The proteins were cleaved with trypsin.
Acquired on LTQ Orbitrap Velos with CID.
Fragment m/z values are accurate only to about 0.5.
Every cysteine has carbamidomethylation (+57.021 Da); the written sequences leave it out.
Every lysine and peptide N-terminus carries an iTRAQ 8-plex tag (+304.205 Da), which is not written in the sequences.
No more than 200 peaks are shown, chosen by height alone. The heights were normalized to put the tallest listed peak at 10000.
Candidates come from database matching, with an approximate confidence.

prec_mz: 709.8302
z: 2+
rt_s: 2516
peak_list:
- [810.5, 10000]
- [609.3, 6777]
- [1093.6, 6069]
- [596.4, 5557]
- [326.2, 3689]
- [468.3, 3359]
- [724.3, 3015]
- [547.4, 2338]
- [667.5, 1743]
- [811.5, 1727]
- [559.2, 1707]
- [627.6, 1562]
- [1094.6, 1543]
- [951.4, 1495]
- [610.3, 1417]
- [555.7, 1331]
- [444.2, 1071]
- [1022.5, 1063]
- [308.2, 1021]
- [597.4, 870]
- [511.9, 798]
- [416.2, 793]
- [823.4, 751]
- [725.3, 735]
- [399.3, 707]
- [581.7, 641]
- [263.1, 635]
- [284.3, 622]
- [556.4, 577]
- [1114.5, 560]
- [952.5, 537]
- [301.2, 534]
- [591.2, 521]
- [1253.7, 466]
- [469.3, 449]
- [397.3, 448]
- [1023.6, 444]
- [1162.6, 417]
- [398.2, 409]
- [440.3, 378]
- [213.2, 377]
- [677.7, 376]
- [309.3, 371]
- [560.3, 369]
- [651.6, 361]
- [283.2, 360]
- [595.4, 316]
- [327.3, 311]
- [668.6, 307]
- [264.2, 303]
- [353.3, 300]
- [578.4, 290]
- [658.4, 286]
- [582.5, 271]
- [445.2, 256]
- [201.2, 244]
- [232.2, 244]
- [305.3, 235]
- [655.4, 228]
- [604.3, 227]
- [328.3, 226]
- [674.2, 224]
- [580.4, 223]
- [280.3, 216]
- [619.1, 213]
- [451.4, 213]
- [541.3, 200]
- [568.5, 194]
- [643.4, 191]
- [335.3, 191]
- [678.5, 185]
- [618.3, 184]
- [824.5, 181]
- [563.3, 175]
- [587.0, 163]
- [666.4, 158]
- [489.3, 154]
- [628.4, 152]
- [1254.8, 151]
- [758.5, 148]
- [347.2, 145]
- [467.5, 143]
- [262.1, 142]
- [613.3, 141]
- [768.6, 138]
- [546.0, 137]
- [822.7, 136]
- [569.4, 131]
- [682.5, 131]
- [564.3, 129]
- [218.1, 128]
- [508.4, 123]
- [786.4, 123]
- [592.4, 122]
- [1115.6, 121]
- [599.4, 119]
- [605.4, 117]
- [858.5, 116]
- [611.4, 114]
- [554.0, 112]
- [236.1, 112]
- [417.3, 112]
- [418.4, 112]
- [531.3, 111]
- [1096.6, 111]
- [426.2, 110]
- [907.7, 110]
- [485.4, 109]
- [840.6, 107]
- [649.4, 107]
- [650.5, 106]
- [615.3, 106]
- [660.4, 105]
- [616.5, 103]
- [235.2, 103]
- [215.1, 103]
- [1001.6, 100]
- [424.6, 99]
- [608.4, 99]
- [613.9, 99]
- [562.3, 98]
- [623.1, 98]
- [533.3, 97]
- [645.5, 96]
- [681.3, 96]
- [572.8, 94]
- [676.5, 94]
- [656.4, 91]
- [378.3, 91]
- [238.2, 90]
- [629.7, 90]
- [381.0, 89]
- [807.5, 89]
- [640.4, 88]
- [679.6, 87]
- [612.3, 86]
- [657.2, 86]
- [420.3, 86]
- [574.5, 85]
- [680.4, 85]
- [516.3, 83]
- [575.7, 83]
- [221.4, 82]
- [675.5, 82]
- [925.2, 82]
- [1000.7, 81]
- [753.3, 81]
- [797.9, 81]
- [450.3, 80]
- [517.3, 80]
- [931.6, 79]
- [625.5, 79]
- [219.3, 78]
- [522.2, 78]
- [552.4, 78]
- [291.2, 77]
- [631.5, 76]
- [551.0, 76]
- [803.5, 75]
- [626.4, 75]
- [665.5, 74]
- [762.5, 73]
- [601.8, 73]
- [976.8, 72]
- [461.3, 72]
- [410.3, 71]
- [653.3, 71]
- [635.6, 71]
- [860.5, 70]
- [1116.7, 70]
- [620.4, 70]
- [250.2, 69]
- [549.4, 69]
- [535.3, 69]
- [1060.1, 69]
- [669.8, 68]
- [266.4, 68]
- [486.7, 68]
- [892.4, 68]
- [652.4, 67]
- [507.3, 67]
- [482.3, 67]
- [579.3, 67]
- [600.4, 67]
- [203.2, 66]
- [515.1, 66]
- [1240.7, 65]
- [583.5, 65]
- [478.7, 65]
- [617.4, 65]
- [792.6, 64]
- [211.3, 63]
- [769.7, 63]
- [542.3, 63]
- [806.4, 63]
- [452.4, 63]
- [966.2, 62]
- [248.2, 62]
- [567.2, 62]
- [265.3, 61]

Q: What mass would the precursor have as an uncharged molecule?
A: (m/z − 1.00728) × 2 = 1417.646 Da.

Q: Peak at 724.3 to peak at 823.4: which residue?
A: It works out to 99.1, which fits valine (V) (residue mass 99.1).

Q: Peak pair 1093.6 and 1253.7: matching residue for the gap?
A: Gap 160.1: cysteine (C) with carbamidomethylation, residue mass 160.0.

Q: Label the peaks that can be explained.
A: 326.2 -> y2 +CF, 397.3 -> y3 +A, 609.3 -> y5 +PD, 724.3 -> y6 +D, 823.4 -> y7 +V, 951.4 -> y8 +Q, 468.3 -> b1 +Y, 596.4 -> b2 +Q, 810.5 -> b4 +VD, 1022.5 -> b6 +PD, 1093.6 -> b7 +A, 1253.7 -> b8 +C, 308.2 -> y2-H2O, 591.2 -> y5-H2O, 578.4 -> b2-H2O, 440.3 -> a1, 667.5 -> a3, 469.3 -> b1 13C, 592.4 -> y5-H2O 13C, 597.4 -> b2 13C, 610.3 -> y5 13C, 725.3 -> y6 13C, 811.5 -> b4 13C, 824.5 -> y7 13C, 952.5 -> y8 13C, 1023.6 -> b6 13C, 1094.6 -> b7 13C, 1254.8 -> b8 13C

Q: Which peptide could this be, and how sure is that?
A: YQVDPDACF, 0.99